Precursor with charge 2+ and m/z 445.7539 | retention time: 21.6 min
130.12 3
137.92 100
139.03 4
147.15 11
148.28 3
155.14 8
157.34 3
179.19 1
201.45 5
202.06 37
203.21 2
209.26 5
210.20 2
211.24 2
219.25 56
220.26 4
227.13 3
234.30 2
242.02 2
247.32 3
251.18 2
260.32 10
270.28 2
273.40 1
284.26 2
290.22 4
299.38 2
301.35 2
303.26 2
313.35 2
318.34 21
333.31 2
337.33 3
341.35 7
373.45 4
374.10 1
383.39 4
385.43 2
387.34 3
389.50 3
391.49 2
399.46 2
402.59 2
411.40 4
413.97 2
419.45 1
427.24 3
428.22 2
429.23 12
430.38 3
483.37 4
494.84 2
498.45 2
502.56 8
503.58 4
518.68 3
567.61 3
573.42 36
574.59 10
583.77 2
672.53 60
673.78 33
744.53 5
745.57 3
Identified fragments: 147.15 y1 +K, 260.32 y2 +I, 373.45 y3 +I, 502.56 y4 +E, 573.42 y5 +A, 672.53 y6 +V, 219.25 b2 +AM[Oxidation], 318.34 b3 +V, 744.53 b7, 290.22 a3, 574.59 y5 iso1, 745.57 b7 iso1
Matches:
1. AM[Oxidation]VAEIIK: 99%
Mods: oxidation on M2
Molecular formula: C39H71N9O12S
Calculated monoisotopic mass: 889.4943 Da
Error: -1.2 ppm
Matched intensity: 42%
Residues the ladder does not order: A1-M2

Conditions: Sample species: Mus musculus. Digestion: trypsin. The spectra come from LTQ Orbitrap Elite, and fragmentation was by CID. Fragments were measured at unit resolution, so match them within 0.5 m/z.